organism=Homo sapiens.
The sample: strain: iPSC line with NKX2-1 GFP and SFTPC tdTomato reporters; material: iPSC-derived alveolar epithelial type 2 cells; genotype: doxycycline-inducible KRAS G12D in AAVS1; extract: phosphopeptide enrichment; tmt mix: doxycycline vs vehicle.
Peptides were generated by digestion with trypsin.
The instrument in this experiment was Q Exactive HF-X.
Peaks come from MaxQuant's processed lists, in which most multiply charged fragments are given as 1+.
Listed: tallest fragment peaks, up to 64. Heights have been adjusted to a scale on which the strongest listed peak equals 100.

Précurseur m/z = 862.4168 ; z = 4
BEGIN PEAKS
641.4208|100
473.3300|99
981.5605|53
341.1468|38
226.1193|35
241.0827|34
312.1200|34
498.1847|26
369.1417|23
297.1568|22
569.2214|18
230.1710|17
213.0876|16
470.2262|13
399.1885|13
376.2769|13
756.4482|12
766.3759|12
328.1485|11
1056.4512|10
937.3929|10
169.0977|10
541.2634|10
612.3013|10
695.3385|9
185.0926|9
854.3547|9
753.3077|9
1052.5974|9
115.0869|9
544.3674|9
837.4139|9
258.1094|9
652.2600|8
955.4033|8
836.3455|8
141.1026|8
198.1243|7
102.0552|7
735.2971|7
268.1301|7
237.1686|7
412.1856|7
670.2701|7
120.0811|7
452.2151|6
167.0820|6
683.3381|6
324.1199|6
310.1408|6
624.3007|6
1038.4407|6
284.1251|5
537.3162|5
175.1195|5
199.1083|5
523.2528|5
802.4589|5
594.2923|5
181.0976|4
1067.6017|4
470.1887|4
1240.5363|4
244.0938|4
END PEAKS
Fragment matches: 376.28: y1, 473.33: y2, 237.17: y2^2, 544.37: y3, 641.42: y4, 756.45: y5, 981.56: y7, 1052.60: y8, 241.08: b2-98, 312.12: b3-98, 369.14: b4-98, 498.18: b5-98, 569.22: b6-98, 670.27: b7-98, 141.10: int(AP-28), 169.10: int(AP), 181.10: int(PT-18), 185.09: int(DP-28), 198.12: int(PQ-28), 199.11: int(PT), 213.09: int(DP), 226.12: int(PQ), 244.09: int(QD), 258.11: int(EAG), 284.13: int(DPA), 297.16: int(PQA), 310.14: int(PTE-18), 328.15: int(PTE), 341.15: int(PQD), 399.19: int(APTE), 412.19: int(APQD), 470.23: int(PTEAA), 541.26: int(PTEAAA), 624.30: int(PQAPTE), 102.06: immonium E, 230.17: intact tag
Candidate sequences:
1. [+42.0106]-S[+79.9663]EAGEATTTTTTTLPQAPTEAAAAAPQDPAPK[+229.1629], 0.90
Modified residues: acetylation on the N-terminus, phosphorylation on S1 and a TMT 6/10/11-plex tag on K32 | Elemental formula: C140[13C]4H234N36[15N]O58P | Theoretical neutral mass: 3445.6341 Da | Error: +1.2 ppm | Share of listed intensity explained: 78% | Backbone bonds with an ion: 7 of 31 | Protein match: Y-box-binding protein 3 (YBX3, P16989) | Location: 2-33 | Residues the ladder does not order: S1-A24, P26-Q27